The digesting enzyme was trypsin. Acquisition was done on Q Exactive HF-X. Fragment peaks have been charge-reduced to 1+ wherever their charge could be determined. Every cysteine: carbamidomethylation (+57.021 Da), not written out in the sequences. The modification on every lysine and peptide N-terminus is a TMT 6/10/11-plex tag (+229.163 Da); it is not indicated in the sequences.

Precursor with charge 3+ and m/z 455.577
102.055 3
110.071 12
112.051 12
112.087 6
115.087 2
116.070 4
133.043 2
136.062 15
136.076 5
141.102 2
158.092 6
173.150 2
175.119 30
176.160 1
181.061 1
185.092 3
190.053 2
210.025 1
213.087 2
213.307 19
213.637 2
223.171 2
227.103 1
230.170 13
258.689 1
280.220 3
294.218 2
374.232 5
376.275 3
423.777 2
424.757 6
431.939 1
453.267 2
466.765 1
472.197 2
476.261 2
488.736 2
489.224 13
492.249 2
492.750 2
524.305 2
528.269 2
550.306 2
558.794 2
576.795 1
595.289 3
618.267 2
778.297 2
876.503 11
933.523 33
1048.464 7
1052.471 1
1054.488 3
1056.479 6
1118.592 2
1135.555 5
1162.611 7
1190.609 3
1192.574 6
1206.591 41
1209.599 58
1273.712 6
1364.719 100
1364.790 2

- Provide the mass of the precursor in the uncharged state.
  Using (m/z − 1.00728) × 3, the mass is 1363.709 Da.

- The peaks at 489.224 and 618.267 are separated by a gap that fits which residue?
  The gap is 129.043, which matches glutamate (E), residue mass 129.043.

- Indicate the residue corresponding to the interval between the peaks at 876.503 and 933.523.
  For a gap of 57.020, the match is glycine (G), with residue mass 57.021.

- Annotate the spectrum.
  y1 +R = 175.119, y4 +GPC = 489.224, y5 +E = 618.267, y6 +C = 778.297, b1++ +K = 294.218, b2++ +C = 374.232, b3 +E = 876.503, b4 +G = 933.523, b6 +PC = 1190.609, y1-NH3 = 158.092, y4-NH3 = 472.197, a6 = 1162.611, p = 1364.719, imm E = 102.055, imm R-NH3 = 112.087, imm C(cam) = 133.043, cleaved tag = 230.170

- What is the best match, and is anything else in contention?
  KCEGPCR (98%)

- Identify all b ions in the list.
  b1, b2, b3, b4 and b6.

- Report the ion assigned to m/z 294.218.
  The signal at m/z 294.218 corresponds to b1++, namely the first residue (K), charge 2+.

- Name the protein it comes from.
  Epidermal growth factor receptor (EGFR, P00533), residues 328 to 334.

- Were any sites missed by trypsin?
  Cleavage did not occur after K1; the total is 1.